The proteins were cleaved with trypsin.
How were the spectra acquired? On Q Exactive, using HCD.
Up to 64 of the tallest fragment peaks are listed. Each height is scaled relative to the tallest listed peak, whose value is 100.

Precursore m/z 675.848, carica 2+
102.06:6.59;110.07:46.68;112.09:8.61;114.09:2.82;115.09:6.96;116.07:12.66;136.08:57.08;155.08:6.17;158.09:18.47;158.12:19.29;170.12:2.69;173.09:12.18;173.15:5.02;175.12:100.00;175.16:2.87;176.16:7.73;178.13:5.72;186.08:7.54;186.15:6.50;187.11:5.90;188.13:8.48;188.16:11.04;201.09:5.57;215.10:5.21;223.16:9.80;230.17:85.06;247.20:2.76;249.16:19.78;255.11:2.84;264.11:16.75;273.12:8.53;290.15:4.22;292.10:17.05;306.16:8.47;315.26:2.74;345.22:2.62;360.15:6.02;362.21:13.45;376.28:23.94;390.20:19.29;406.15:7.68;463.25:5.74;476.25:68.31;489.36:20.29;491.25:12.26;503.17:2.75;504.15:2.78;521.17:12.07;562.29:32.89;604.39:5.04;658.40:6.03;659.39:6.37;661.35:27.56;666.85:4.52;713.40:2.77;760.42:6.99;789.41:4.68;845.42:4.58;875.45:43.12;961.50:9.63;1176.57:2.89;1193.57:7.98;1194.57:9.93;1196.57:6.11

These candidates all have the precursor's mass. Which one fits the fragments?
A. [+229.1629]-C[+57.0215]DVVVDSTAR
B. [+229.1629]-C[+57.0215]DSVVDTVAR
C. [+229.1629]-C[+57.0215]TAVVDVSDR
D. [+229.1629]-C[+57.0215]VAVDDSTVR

C
The b and y ion matches total 4 for A, 5 for B, 12 for C and 4 for D.

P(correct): 0.99
What each peak is: 175.12 y1, 230.17 tag ion, 476.25 y4, 875.45 b6, 562.29 b3, 661.35 b4, 390.20 b1, 158.09 y1-NH3, 362.21 a1, 491.25 b2, 173.09 int TA, 961.50 y9, 112.09 Imm-R-NH3, 273.12 y2-NH3, 760.42 b5, 155.08 int TA-H2O, 360.15 y3-NH3, 187.11 int VS, 463.25 a2, 215.10 int VD, 789.41 y7, 666.85 precursor-H2O^2, 290.15 y2, 1176.57 b9